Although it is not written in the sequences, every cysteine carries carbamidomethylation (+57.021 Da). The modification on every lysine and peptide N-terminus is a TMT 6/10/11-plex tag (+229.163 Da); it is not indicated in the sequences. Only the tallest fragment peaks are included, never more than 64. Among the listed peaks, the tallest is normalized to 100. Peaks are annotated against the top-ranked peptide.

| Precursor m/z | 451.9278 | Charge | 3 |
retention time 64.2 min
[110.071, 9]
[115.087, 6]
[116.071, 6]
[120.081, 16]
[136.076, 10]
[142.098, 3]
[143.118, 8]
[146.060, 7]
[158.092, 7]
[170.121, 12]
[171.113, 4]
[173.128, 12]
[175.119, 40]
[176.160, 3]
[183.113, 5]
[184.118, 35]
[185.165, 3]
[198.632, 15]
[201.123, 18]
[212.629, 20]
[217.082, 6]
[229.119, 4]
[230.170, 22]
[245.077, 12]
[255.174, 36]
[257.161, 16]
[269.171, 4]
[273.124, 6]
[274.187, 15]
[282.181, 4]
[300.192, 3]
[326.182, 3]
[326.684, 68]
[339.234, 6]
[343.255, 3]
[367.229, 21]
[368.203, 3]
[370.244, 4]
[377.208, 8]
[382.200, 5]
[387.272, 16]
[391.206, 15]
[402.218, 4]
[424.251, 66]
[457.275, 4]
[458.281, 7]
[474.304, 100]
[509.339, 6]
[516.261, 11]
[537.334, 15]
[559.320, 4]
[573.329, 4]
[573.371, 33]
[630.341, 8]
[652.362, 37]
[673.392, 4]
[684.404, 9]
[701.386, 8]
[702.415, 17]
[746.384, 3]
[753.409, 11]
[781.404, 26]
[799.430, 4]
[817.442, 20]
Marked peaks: 474.304 y4; 326.684 b4++; 424.251 b2; 175.119 y1; 652.362 b4; 184.118 b1++; 573.371 y5; 781.404 b5; 230.170 whole tag; 367.229 b1; 212.629 b2++; 817.442 y7; 201.123 int(SL); 702.415 y6; 387.272 y3; 257.161 y2-NH3; 274.187 y2; 391.206 b5++; 537.334 b3; 173.128 int(SL-CO); 245.077 int(DE); 753.409 a5; 684.404 y6-H2O; 110.071 imm. H; 143.118 int(GL-CO); 158.092 y1-NH3; 217.082 int(DE-CO); 339.234 a1; 509.339 a3; 183.113 int(SL-H2O); 382.200 b5-H2O++; 229.119 int(LD); 457.275 y4-NH3; 282.181 int(VSL-H2O); 370.244 y3-NH3; 269.171 b3++; 171.113 int(GL); 799.430 y7-H2O; 300.192 int(VSL)
Candidate: HGLDEVSLVR
Match probability: 99%
Alternatives: nothing close
PTMs: only the fixed ones
Matched intensity: 79%
Cleavages seen: 9 of 9
Species: Synechococcus elongatus
Measured neutral mass: 1352.762 Da
Stretches of unproven order: none

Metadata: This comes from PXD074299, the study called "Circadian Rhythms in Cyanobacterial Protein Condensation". The sample was taken from Synechococcus elongatus PCC 7942 = FACHB-805. Recorded for this sample: strain: PCC 7942; time: dawn; extract: insoluble pellet fraction. Enzyme used for proteolysis: trypsin. MS/MS on Orbitrap Fusion Lumos, fragmentation by HCD.